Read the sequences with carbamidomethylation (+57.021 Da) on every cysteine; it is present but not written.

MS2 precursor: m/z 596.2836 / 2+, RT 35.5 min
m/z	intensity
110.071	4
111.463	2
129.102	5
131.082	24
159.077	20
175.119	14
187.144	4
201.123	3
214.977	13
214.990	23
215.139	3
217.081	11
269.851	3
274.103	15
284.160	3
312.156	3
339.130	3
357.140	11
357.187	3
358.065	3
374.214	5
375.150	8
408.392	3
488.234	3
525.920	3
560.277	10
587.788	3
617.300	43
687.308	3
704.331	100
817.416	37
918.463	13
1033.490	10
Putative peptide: SADTLSGGEAQR
How sure: 0.99
Elemental formula: C46H78N16O21
Monoisotopic mass: 1190.5527 Da
Precursor mass error: -0.1 ppm
Bond coverage: 8 of 11
Observed mass: 1190.553 Da
Residues the ladder does not order: S1-A2, G8-E9, A10-Q11
Matched peaks:
ion	m/z
a_2	131.082
b_2	159.077
y_1	175.119
int(TL-CO)	187.144
int(LS)	201.123
int(TL)	215.139
int(DT)	217.081
b_3	274.103
b_4-H2O	357.140
y_3-NH3	357.187
y_3	374.214
b_4	375.150
b_5	488.234
y_5	560.277
y_6	617.300
y_7-NH3	687.308
y_7	704.331
y_8	817.416
y_9	918.463
y_10	1033.490

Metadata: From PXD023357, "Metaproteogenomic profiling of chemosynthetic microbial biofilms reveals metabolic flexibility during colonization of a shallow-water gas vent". Sample details: organism: microbial mat metagenome (Epsilon- and Gammaproteobacteria); material: filamentous microbial biofilm; setting: shallow-water marine gas vent, about 3 m depth; extract: total protein, Laemmli buffer and urea, in-gel trypsin digest; method: label-free nanoLC-MS/MS, C18, Q Exactive HF, data-dependent acquisition. Digestion was done with trypsin.